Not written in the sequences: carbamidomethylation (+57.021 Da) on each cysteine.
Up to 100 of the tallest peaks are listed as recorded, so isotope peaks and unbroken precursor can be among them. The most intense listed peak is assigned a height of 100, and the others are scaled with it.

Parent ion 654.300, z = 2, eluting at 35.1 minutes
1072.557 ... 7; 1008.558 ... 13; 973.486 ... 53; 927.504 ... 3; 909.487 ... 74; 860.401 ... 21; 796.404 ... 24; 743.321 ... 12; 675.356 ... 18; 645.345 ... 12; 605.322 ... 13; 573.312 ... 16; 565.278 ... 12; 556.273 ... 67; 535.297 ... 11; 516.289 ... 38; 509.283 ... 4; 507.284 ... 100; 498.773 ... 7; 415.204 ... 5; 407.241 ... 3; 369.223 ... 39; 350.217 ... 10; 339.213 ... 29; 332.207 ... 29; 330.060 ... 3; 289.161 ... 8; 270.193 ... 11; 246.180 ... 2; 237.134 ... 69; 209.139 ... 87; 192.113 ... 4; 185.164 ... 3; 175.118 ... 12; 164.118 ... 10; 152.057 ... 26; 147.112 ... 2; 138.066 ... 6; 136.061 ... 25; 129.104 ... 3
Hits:
* HVIGLQM[+15.9949]GS[+79.9663]NR - near certain
Formula: C50H87N18O19PS
Monoisotopic mass: 1306.5853 Da
Explained intensity: 34%
Bond coverage: 5 of 10
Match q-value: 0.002
Protein's organism: Mus musculus
Residues the ladder does not order: H1-V2, L5-S9
Fragment matches:
ion	m/z
y(1)	175.118
a(2)	209.139
b(2)	237.134
y(2)	289.161
b(3)-H2O	332.207
b(3)	350.217
b(4)	407.241
y(4)-H3PO4	415.204
y(8)-H3PO4	860.401
y(9)-H3PO4	973.486
y(10)-H3PO4	1072.557

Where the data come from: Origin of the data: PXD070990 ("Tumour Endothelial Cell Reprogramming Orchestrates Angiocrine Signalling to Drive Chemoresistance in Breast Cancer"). The sample was taken from Mus musculus. Experimental condition: strain: MMTV-PyMT tumour-derived cancer cells; material: cultured tumour epithelial cells; time: 2 days; extract: phosphopeptides (TiO2 enrichment). The protein sample was treated with trypsin for digestion. The instrument in this experiment was Q Exactive.